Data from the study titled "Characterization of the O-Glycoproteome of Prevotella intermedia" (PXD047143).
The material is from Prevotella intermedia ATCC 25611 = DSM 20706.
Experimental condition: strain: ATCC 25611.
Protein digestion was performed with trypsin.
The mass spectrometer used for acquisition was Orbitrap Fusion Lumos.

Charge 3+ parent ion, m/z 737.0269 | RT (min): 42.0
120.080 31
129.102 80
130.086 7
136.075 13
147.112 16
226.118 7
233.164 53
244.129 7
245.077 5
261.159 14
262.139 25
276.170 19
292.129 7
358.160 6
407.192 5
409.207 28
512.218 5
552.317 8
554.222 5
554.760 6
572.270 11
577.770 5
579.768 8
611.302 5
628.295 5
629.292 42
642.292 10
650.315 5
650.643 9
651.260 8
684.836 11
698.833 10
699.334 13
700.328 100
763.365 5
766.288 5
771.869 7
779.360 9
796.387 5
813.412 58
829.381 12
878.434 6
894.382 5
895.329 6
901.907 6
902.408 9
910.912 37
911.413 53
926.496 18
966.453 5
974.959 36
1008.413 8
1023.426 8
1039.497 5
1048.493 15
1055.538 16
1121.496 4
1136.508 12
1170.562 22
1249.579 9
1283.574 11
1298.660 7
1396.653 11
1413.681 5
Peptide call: IFKYDEDKDELIAGYFDK (confidence 0.50) or LFKYDEDKDELIAGYFDK (confidence 0.50)
Matched peaks (first sequence): 147.112 y1; 262.139 y2; 409.207 y3; 572.270 y4; 629.292 y5; 700.328 y6; 813.412 y7; 926.496 y8; 1055.538 y9; 1170.562 y10; 1298.660 y11; 1413.681 y12; 771.869 y13(2+); 829.381 y14(2+); 910.912 y15(2+); 974.959 y16(2+); 1048.493 y17(2+); 699.334 y17(3+); 261.159 b2; 552.317 b4; 796.387 b6; 911.413 b7; 577.770 b9(2+); 1283.574 b10; 642.292 b10(2+); 1396.653 b11; 698.833 b11(2+); 129.102 y1-18; 130.086 y1-17; 244.129 y2-18; 901.907 y15-18(2+); 966.453 y16-17(2+); 650.315 b5-17; 779.360 b6-17; 894.382 b7-17; 233.164 a2; 245.077 int. DE; 276.170 int. FK; 292.129 int. AGY; 358.160 int. DEL; 407.192 int. KYD; 120.080 immonium F; 136.075 immonium Y; 902.408 y15-18(2+) M+1